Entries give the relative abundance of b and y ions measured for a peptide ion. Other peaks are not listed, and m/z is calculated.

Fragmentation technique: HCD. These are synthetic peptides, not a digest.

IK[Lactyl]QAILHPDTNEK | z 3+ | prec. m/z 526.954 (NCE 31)
(147.113, 999) y1
(276.155, 93) y2
(313.697, 17) b5^2
(314.207, 691) b2
(352.167, 89) y6^2
(370.239, 20) b6^2
(390.198, 105) y3
(420.696, 158) y7^2
(438.769, 20) b7^2
(442.266, 324) b3
(491.246, 521) y4
(513.303, 341) b4
(533.780, 107) y9^2
(569.299, 358) y10^2
(606.273, 63) y5
(626.387, 139) b5
(633.328, 288) y11^2
(652.354, 61) b11^2
(703.326, 963) y6
(716.875, 54) b12^2
(733.386, 546) y12^2
(739.471, 75) b6
(840.385, 167) y7
(953.469, 173) y8
(1066.553, 9) y9
(1137.590, 108) y10
(1265.648, 11) y11

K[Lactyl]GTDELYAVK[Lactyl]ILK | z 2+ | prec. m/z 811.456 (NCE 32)
(147.113, 738) y1
(258.145, 733) b2
(260.197, 415) y2
(359.193, 814) b3
(373.281, 339) y3
(474.219, 441) b4
(573.397, 559) y4
(603.262, 147) b5
(672.465, 265) y5
(716.346, 146) b6
(743.503, 466) y6
(879.409, 30) b7
(906.566, 999) y7
(950.447, 129) b8
(1019.650, 559) y8
(1049.515, 169) b9
(1148.693, 344) y9
(1249.631, 69) b10
(1263.719, 251) y10
(1362.715, 40) b11
(1364.767, 306) y11
(1421.789, 302) y12

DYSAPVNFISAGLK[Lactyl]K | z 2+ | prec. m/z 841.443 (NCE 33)
(147.113, 999) y1
(279.098, 254) b2
(347.229, 230) y2
(366.130, 73) b3
(460.313, 46) y3
(517.334, 155) y4
(588.372, 114) y5
(675.404, 247) y6
(788.488, 70) y7
(1049.599, 100) y9
(1245.720, 137) y11

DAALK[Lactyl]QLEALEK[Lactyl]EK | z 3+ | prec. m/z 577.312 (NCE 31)
(147.113, 999) y1
(187.071, 991) b2
(258.108, 562) b3
(276.155, 416) y2
(359.703, 241) y5^2
(371.193, 201) b4
(476.271, 355) y3
(516.285, 177) y8^2
(563.311, 184) b10^2
(580.314, 28) y9^2
(605.314, 965) y4
(680.372, 550) y10^2
(699.367, 295) b6
(718.398, 271) y5
(736.914, 84) y11^2
(772.432, 98) y12^2
(789.435, 818) y6
(812.451, 218) b7
(918.478, 810) y7
(941.494, 180) b8
(1031.562, 59) y8
(1159.620, 135) y9

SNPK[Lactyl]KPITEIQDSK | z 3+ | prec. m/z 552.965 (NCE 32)
(147.113, 774) y1
(175.090, 39) y3^2
(202.082, 999) b2
(234.145, 642) y2
(314.177, 68) b5^2
(349.172, 230) y3
(419.245, 45) b7^2
(467.248, 114) y8^2
(515.774, 227) y9^2
(534.290, 583) b9^2
(590.314, 66) y5
(590.832, 24) b10^2
(627.346, 74) b5
(719.357, 248) y6
(728.406, 957) y12^2
(820.405, 389) y7
(933.489, 98) y8
(1030.542, 683) y9
(1158.636, 195) y10

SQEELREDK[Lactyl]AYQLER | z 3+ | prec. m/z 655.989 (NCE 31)
(175.119, 303) y1
(209.126, 4) y3^2
(216.098, 480) b2
(273.156, 28) y4^2
(304.162, 56) y2
(345.140, 81) b3
(354.687, 7) y5^2
(417.246, 116) y3
(474.183, 20) b4
(490.264, 24) y7^2
(545.304, 216) y4
(594.281, 28) b9^2
(612.299, 16) y9^2
(629.799, 68) b10^2
(690.349, 98) y10^2
(708.367, 222) y5
(743.368, 6) b6
(746.891, 335) y11^2
(779.405, 179) y6
(811.413, 344) y12^2
(872.411, 3) b7
(875.934, 999) y13^2
(896.423, 6) b14^2
(939.963, 32) y14^2
(979.521, 76) y7
(987.438, 34) b8
(1094.548, 8) y8
(1187.554, 14) b9
(1258.591, 39) b10
(1421.654, 3) b11